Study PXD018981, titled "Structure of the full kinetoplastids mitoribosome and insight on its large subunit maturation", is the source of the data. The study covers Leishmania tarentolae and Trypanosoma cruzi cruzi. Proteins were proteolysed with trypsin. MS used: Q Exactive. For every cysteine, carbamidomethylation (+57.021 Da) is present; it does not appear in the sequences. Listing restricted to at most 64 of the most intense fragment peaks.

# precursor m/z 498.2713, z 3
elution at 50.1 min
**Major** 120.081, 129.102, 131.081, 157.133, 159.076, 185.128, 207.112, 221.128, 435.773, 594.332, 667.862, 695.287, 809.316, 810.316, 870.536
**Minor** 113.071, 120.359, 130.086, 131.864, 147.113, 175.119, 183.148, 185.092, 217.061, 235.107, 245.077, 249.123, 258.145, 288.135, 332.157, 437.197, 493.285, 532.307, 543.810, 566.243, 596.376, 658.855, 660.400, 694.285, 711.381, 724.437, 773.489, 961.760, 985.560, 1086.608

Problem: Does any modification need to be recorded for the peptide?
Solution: No, none.

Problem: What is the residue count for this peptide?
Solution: It has 13 residues.

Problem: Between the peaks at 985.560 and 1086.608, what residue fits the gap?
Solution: The gap comes to 101.048. The residue that fits is threonine (T), residue mass 101.048.

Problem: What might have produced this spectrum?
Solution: ASFTTDPLKEKQK, probability 99%

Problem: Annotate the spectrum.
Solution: {"147.113": "y1", "532.307": "y4", "660.400": "y5", "773.489": "y6", "870.536": "y7", "435.773": "y7++", "985.560": "y8", "493.285": "y8++", "1086.608": "y9", "543.810": "y9++", "594.332": "y10++", "667.862": "y11++", "711.381": "y12++", "159.076": "b2", "129.102": "y1-H2O", "130.086": "y1-NH3", "258.145": "y2-NH3", "658.855": "y11-H2O++", "288.135": "b3-H2O", "131.081": "a2", "207.112": "int(SF-CO)", "221.128": "int(FT-CO)", "235.107": "int(SF)", "249.123": "int(FT)", "596.376": "int(PLKEK)", "120.081": "immonium F"}

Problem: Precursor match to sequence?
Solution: The calculated value is m/z 498.2717, and the resulting error is -0.8 ppm.

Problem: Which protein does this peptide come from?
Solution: Uncharacterized protein (C3747_264g21, A0A2V2VJD3, Trypanosoma cruzi), residues 37 to 49 (other genes whose proteins hold it: 2).

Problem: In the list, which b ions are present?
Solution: b2.

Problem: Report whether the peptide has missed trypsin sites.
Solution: 2, located after K9 and K11.